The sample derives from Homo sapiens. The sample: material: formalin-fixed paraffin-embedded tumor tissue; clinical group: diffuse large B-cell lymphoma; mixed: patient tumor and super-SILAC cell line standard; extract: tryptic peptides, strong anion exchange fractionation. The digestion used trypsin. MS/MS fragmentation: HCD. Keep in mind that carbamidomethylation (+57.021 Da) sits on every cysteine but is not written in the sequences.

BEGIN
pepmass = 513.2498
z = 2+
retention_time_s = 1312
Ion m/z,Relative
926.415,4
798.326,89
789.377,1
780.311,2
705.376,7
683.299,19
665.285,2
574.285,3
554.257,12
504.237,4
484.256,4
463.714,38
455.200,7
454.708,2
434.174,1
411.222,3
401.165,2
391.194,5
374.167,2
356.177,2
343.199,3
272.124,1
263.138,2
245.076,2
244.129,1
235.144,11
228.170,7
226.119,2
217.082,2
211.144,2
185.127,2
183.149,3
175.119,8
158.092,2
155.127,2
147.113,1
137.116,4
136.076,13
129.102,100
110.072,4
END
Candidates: {"VKDEYSER": "firm"}
Modified residues: none
Formula: C43H68N12O17
Cleavages seen: 6 of 7
Protein match: Zinc finger protein Aiolos (IKZF3, Q9UKT9)
Taxon: Homo sapiens
Neutral mass: 1024.485 Da
Residues the ladder does not order: S6-E7
Assignments: 136.08: imm. Y, 158.09: y1-NH3, 175.12: y1, 211.14: b2-NH3, 217.08: int. SE, 228.17: b2, 244.13: int. KD, 245.08: int. DE, 343.20: b3, 374.17: y3-NH3, 391.19: y3, 454.71: y7-H2O++, 455.20: y7-NH3++, 463.71: y7++, 554.26: y4, 665.29: y5-H2O, 683.30: y5, 780.31: y6-H2O, 798.33: y6, 926.42: y7